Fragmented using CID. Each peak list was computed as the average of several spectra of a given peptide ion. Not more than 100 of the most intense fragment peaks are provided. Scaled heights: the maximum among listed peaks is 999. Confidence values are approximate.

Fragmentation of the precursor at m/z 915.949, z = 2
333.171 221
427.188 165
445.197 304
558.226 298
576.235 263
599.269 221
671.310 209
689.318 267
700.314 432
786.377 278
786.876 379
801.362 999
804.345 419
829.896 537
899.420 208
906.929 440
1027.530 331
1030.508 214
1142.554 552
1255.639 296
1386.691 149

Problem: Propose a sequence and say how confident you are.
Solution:
1. TASGQMLDLITTHEGEK (prob. 0.99)

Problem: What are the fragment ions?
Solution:
333.171 → y_3
599.269 → y_5
700.314 → y_6
801.362 → y_7
1027.530 → y_9
1142.554 → y_10
1255.639 → y_11
786.377 → y_14^2+
829.896 → y_15^2+
445.197 → b_5
576.235 → b_6
689.318 → b_7
804.345 → b_8
1030.508 → b_10
427.188 → b_5-H2O
558.226 → b_6-H2O
671.310 → b_7-H2O
899.420 → b_9-H2O
906.929 → precursor-H2O^2+
786.876 → y_14^2+ iso1